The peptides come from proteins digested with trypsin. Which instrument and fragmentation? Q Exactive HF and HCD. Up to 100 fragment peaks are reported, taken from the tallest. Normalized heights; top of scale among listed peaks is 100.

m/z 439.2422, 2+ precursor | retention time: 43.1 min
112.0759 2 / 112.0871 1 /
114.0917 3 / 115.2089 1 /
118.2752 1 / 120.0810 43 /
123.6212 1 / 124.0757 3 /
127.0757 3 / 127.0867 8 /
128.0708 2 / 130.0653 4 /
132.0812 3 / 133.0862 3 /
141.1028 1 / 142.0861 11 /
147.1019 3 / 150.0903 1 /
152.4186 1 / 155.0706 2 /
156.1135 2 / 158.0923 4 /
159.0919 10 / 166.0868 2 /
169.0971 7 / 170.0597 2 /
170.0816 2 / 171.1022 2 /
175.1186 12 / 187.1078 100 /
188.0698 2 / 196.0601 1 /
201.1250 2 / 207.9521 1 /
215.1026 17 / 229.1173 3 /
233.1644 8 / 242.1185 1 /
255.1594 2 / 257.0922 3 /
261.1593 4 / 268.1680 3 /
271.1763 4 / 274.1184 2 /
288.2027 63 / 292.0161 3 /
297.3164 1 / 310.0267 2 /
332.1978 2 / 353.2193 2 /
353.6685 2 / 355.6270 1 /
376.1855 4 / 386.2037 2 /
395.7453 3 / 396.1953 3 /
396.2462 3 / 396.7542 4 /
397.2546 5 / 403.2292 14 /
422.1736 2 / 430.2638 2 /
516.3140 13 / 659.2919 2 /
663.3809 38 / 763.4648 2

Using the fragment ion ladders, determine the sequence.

The precursor appears at m/z 439.2422 with charge 2+; its neutral mass is 876.470 Da.

With water plus a proton (19.018) as the starting point, the y ladder from the C-terminus reads:
y1 175.1186: +156.1008 = R
y2 288.2027: +113.0841 = L/I
y3 403.2292: +115.0265 = D
y4 516.3140: +113.0848 = L/I
y5 663.3809: +147.0669 = F
Subtracting the last y ion from MH+: 214.10 = a mass that would fit D + V

That gives [214.10 Da]FLDLR; these steps do not settle the rest. Any L could be I.

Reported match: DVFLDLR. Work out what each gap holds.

DV weighs 214.095, for the gap of 214.10.
Its calculated mass is 876.471 Da, and the precursor gives 876.470.

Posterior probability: 98%
Assignments: y(1)+ 175.1186, y(2)+ 288.2027, y(3)+ 403.2292, y(4)+ 516.3140, y(5)+ 663.3809, y(5)++ 332.1978, b(2)+ 215.1026, y(1)-NH3+ 158.0923, y(2)-NH3+ 271.1763, y(3)-NH3+ 386.2037, a(2)+ 187.1078, int(LD-CO) 201.1250, int(LD) 229.1173, int(FL-CO) 233.1644, int(FL) 261.1593, int(FLD) 376.1855, imm. R-NH3 112.0871, imm. F 120.0810